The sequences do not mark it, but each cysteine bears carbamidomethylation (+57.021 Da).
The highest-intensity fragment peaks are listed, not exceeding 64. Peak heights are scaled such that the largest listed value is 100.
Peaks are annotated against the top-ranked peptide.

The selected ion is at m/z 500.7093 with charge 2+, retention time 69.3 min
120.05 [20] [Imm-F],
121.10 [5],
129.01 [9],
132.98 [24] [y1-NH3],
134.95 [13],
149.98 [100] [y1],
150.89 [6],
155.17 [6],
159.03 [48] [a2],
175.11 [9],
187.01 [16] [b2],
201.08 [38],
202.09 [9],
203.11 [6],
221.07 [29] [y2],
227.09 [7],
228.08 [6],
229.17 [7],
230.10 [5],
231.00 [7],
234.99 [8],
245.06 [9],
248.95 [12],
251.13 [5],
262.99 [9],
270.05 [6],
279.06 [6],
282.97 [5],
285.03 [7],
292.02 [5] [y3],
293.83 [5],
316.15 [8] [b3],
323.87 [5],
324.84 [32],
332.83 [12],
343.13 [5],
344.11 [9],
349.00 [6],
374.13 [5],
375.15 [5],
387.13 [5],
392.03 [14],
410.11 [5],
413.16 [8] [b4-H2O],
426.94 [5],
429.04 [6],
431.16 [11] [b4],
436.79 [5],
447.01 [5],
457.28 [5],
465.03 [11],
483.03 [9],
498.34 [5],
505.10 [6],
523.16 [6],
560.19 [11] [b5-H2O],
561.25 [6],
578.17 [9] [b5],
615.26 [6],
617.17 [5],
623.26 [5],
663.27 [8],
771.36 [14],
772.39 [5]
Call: SVEDFMAAM
Estimated probability: 99%
Close rivals: none found
PTMs: none | Theoretical neutral mass: 999.4042 Da | Precursor error: -0.1 ppm | Explained intensity: 41% | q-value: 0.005 | Observed mass: 999.404 Da | Order not shown by the fragments: S1-V2

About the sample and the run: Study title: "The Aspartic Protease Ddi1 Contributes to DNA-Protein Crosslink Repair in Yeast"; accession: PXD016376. The sample was sourced from Saccharomyces cerevisiae. The study asks whether the conserved aspartic protease Ddi1 helps repair DNA-protein crosslinks in budding yeast. Chromatin from yeast lacking WSS1 and DDI1, complemented with either wild-type DDI1 or the protease-dead ddi1-D220A and treated with hydroxyurea, was compared by SILAC proteomics. Recorded for this sample: material: chromatin fraction. Peptides were generated by digestion with trypsin. The mass spectrometer used was Orbitrap Fusion, with HCD as the fragmentation method. Fragment m/z values are accurate only to about 0.5.